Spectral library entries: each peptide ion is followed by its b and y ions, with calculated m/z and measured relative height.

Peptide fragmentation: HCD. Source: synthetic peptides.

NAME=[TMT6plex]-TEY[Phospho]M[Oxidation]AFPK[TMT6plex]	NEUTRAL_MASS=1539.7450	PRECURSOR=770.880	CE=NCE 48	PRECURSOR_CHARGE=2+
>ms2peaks
331.218(36) [b1]
376.276(33) [y1]
460.260(54) [b2]
473.328(100) [y2]
620.397(7) [y3]
691.434(5) [y4]
703.290(22) [b3]
921.363(1) [b5]

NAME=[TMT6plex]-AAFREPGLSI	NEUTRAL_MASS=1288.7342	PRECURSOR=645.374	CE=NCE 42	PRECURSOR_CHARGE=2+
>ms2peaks
132.102(44) [y1]
219.134(93) [y2]
301.207(82) [b1]
332.218(7) [y3]
372.244(100) [b2]
389.239(40) [y4]
402.732(70) [b5++]
451.258(11) [b6++]
479.769(46) [b7++]
486.292(61) [y5]
519.313(82) [b3]
579.827(33) [b9++]
615.335(4) [y6]
675.414(14) [b4]
771.436(9) [y7]
804.457(7) [b5]
901.509(4) [b6]
918.504(14) [y8]
958.531(11) [b7]
989.541(25) [y9]
1071.615(4) [b8]

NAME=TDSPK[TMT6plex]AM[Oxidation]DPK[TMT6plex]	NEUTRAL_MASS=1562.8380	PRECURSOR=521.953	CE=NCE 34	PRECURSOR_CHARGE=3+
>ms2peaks
217.082(18) [b2]
237.168(13) [y2++]
294.681(2) [y3++]
304.114(6) [b3]
368.199(3) [y4++]
376.276(10) [y1]
379.716(2) [b5++]
403.718(3) [y5++]
415.234(4) [b6++]
473.328(100) [y2]
488.752(4) [b7++]
546.266(3) [b8++]
582.347(5) [y6++]
588.355(22) [y3]
630.873(18) [y7++]
674.389(9) [y8++]
731.902(2) [y9++]
735.391(6) [y4]
758.425(3) [b5]
806.428(3) [y5]
829.462(2) [b6]

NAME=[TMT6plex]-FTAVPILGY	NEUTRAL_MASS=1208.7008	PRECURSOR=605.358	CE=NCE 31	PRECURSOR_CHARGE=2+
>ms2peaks
182.081(11) [y1]
239.103(15) [y2]
352.187(6) [y3]
377.239(3) [b1]
478.286(2) [b2]
549.323(24) [b3]
562.324(4) [y5]
648.392(100) [b4]
745.445(5) [b5]
858.529(55) [b6]
971.613(7) [b7]
1028.634(3) [b8]

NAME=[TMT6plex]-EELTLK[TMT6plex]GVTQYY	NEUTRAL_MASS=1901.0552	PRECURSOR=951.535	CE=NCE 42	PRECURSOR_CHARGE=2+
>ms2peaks
182.081(8) [y1]
345.145(6) [y2]
359.213(53) [b1]
488.255(100) [b2]
586.868(31) [b6++]
601.339(58) [b3]
615.379(56) [b7++]
664.913(26) [b8++]
702.387(83) [b4]
715.437(16) [b9++]
779.466(13) [b10++]
815.471(32) [b5]
860.998(2) [b11++]
1087.599(7) [y7]
1172.729(9) [b6]
1200.683(4) [y8]
1229.751(6) [b7]
1301.730(3) [y9]
1328.819(3) [b8]

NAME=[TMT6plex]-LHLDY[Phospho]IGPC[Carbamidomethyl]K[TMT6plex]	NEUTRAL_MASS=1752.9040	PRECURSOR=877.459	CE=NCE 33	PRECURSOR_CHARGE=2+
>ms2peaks
343.254(99) [b1]
376.276(48) [y1]
476.231(2) [b5++]
480.313(77) [b2]
536.306(7) [y2]
593.397(38) [b3]
633.359(51) [y3]
690.381(100) [y4]
706.336(47) [y9++]
708.424(91) [b4]
803.465(26) [y5]
951.454(22) [b5]
1046.494(52) [y6]
1064.538(25) [b6]
1121.559(19) [b7]
1161.521(29) [y7]
1274.605(23) [y8]
1378.643(5) [b9]
1411.664(24) [y9]

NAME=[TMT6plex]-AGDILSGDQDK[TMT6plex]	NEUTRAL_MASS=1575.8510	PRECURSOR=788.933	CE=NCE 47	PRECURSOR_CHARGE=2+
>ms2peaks
301.207(14) [b1]
358.229(9) [b2]
376.276(25) [y1]
473.256(100) [b3]
491.303(3) [y2]
586.340(11) [b4]
619.361(4) [y3]
699.424(3) [b5]
786.456(1) [b6]
791.410(1) [y5]
878.442(1) [y6]
958.504(2) [b8]

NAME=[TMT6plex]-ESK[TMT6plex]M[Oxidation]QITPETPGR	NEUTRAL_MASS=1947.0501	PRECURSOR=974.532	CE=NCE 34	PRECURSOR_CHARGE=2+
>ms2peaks
175.119(31) [y1]
329.193(65) [y3]
359.213(26) [b1]
430.241(100) [y4]
446.245(8) [b2]
646.868(9) [b7++]
656.336(91) [y6]
757.384(30) [y7]
759.916(11) [b9++]
795.430(31) [y12++]
803.503(19) [b3]
810.439(9) [b10++]
870.468(13) [y8]
998.527(12) [y9]
1078.597(6) [b5]
1191.681(10) [b6]
1292.728(16) [b7]
1518.824(4) [b9]

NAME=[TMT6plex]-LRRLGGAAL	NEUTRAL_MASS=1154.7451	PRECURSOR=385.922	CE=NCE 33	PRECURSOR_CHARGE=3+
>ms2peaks
132.102(98) [y1]
203.139(21) [y2]
250.181(4) [b2++]
328.232(8) [b3++]
343.254(2) [b1]
413.285(4) [b5++]
441.795(58) [b6++]
477.314(100) [b7++]
512.833(35) [b8++]
882.583(2) [b6]